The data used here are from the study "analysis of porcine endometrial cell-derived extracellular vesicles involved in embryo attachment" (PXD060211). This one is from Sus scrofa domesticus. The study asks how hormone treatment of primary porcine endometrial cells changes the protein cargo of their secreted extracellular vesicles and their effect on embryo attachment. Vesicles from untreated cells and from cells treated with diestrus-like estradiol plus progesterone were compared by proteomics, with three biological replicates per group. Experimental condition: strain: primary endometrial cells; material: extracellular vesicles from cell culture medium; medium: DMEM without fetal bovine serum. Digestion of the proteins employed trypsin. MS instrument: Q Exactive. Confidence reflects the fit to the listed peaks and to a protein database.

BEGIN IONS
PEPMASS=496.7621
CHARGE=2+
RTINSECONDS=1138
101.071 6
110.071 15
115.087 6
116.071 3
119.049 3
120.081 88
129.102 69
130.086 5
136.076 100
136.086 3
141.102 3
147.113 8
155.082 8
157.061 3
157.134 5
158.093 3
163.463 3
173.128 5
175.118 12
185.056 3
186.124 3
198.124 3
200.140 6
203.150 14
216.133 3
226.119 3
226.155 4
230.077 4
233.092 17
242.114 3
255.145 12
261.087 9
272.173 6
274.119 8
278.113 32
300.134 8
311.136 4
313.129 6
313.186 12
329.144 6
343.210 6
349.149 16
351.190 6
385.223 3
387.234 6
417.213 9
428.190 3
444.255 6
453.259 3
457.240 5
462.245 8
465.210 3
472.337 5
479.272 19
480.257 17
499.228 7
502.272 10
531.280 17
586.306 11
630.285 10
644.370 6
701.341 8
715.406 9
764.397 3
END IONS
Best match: YNAGNNVIK
Assignment confidence: probable
Modified residues: none; Elemental formula: C43H69N13O14; Monoisotopic mass: 991.5087 Da; Cleavages seen: 3 of 8
Annotated peaks: 129.102 [y1-H2O] | 130.086 [y1-NH3] | 136.076 [immonium Y] | 147.113 [y1] | 261.087 [b2-NH3] | 278.113 [b2] | 349.149 [b3] | 644.370 [y6] | 715.406 [y7]